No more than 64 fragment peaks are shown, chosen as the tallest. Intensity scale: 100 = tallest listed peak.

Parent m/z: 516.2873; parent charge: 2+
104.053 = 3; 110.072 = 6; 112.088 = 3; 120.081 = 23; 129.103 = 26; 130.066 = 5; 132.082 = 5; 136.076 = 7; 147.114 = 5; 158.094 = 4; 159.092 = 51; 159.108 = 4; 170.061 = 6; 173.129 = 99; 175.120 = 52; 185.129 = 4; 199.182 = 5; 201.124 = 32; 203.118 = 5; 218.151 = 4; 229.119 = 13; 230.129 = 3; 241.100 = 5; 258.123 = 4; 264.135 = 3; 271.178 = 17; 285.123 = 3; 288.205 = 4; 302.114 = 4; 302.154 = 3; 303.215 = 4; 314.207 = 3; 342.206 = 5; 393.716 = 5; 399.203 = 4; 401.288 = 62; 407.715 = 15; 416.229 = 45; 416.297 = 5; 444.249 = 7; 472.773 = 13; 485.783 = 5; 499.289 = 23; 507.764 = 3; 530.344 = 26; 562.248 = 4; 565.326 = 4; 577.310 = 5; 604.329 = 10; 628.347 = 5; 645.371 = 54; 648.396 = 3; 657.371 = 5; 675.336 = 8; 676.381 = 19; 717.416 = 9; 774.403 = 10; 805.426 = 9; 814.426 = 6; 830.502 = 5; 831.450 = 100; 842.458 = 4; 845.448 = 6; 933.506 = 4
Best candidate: SLWDNLKR
Confidence in the match: very high, 99%
Other candidates: none in contention
Mods: none; Calculated monoisotopic mass: 1030.5560 Da; Error: +3.9 ppm; Share of listed intensity explained: 57%; Bonds covered: 7 of 7; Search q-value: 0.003; Protein match: Sporulation-control protein (SAMN02745219_00690, A0A1M6CIJ0); Position in protein: 2-9; Precursor neutral mass: 1030.560 Da; Residues the ladder does not order: none
Peak labels: 112.088 = imm(R-NH3) | 158.094 = y1-NH3 | 159.092 = imm(W) | 173.129 = a2 | 175.120 = y1 | 201.124 = b2 | 302.114 = internal WD | 303.215 = y2 | 407.715 = y6-NH3 2+ | 416.229 = y6 2+ | 416.297 = y3 | 472.773 = y7 2+ | 530.344 = y4 | 628.347 = y5-NH3 | 645.371 = y5 | 814.426 = y6-NH3 | 831.450 = y6
Probably co-isolated: SLLLAGEVTK (2+, m/z 515.81): 147.114 = y1 | 314.207 = b3 | 604.329 = y6 | 717.416 = y7 | 830.502 = y8

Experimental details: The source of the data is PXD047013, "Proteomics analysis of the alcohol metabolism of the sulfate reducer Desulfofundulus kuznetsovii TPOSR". Sample: Desulfofundulus sp. TPOSR. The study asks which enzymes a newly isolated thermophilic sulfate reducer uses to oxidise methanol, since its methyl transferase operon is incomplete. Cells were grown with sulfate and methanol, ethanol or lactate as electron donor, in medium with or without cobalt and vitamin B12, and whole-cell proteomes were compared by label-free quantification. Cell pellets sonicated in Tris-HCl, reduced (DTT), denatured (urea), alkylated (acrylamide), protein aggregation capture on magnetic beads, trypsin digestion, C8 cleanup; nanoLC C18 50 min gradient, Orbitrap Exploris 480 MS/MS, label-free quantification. Digestion protease: trypsin. The spectra come from Orbitrap Exploris 480, and fragmentation was by HCD.